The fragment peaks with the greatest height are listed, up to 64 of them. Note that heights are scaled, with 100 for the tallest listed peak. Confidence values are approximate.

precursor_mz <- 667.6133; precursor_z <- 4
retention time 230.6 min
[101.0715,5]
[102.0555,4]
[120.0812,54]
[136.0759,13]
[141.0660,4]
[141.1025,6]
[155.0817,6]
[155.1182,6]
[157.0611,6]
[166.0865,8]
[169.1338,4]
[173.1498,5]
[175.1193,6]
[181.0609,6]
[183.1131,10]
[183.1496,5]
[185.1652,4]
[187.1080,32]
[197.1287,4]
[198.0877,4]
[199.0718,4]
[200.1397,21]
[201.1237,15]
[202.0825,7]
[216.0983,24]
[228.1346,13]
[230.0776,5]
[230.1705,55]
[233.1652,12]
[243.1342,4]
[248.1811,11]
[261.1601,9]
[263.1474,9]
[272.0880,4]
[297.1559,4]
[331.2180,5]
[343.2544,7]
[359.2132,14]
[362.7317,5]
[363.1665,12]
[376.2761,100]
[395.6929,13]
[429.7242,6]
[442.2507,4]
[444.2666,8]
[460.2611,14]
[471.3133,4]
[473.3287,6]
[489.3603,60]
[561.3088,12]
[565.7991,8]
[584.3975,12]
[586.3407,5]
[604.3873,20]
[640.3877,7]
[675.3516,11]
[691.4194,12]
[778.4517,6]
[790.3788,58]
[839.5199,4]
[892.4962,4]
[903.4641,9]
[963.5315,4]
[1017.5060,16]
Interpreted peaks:
mz,ion
376.2761,y1 +K[+229.1629]
489.3603,y2 +L
604.3873,y3 +D
691.4194,y4 +S
778.4517,y5 +S
892.4962,y6 +N
963.5315,y7 +A
359.2132,b1 +[+229.1629]-E
460.2611,b2 +T
561.3088,b3 +T
675.3516,b4 +N
790.3788,b5 +D
903.4641,b6 +I
1017.5060,b7 +N
442.2507,b2-H2O
331.2180,a1
187.1080,int VS
198.0877,int TN-H2O
200.1397,int IN-CO
202.0825,int NS
216.0983,int TN
228.1346,int IN
230.0776,int ND
233.1652,int FL-CO
261.1601,int FL
363.1665,int SQF
101.0715,Imm-Q
102.0555,Imm-E
120.0812,Imm-F
230.1705,whole tag
Candidate: [+229.1629]-ETTNDINIVSQFLANSSDLK[+229.1629] (0.99)
Mods: a TMT 6/10/11-plex tag on the N-terminus and a TMT 6/10/11-plex tag on K20; Elemental formula: C110[13C]8H193N27[15N]2O40; Calculated mass: 2666.4169 Da; Organism: Emiliania huxleyi; Order not fixed by the main ion series: I8-L13

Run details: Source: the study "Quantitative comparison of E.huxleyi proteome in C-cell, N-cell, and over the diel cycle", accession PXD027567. The sample comes from Emiliania huxleyi. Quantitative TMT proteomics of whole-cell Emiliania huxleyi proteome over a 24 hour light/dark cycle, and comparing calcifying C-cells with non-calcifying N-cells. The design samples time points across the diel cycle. Proteolysis: trypsin. Instrument = Q Exactive HF; fragmentation = HCD.